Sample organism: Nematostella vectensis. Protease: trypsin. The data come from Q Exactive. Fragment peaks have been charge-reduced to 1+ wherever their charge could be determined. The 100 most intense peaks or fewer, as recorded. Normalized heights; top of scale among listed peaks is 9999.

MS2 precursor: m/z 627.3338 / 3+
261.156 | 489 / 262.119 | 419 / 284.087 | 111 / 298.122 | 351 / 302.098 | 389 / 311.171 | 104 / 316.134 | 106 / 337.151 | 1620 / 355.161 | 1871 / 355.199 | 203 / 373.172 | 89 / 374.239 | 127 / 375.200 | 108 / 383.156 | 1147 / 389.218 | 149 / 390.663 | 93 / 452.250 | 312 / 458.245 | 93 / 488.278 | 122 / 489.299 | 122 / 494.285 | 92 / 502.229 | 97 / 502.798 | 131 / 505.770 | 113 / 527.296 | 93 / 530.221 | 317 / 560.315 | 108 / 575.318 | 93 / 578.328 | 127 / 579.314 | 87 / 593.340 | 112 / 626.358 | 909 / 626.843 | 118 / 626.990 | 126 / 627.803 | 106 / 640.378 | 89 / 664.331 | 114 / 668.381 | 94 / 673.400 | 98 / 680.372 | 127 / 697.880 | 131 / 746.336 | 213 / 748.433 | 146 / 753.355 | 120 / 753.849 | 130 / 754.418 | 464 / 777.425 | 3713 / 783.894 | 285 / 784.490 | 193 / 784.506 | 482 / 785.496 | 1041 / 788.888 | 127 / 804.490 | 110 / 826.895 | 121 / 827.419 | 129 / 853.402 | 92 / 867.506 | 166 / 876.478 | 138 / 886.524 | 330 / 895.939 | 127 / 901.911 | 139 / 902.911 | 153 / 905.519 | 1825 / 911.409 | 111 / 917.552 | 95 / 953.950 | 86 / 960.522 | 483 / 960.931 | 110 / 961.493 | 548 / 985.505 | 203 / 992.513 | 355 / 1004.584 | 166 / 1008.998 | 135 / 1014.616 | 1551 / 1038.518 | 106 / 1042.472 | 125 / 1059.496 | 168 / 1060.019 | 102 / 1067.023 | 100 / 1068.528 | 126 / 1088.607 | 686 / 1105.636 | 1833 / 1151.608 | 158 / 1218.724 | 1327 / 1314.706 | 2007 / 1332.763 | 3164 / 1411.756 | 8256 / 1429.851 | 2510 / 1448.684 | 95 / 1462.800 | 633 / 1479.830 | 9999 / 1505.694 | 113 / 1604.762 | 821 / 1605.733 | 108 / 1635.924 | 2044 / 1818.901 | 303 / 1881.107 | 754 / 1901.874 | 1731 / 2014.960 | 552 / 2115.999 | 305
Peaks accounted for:
262.119	int FN
284.087	b3-H2O
302.098	b3
375.200	int FNI
383.156	b4-H2O
389.218	y7++
494.285	y9-NH3++
502.798	y9++
530.221	b5-H2O
593.340	y5
680.372	y6
777.425	y7
905.519	y8
1004.584	y9
1088.607	y10-NH3
1105.636	y10
1218.724	y11
1332.763	y12
1462.800	y13-NH3
1479.830	y13
1635.924	y15
Plausible peptides:
#1 EDGVFNITVKPSSALFR 99%
Precursor error: -2.3 ppm
Matched intensity: 45%
Bond coverage: 11 of 16
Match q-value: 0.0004
From protein: GMP synthase (glutamine-hydrolyzing) (NEMVEDRAFT_v1g191624, A7SNA7)
Precursor neutral mass: 1878.980 Da
Order not fixed by the main ion series: E1-D2, S13-R17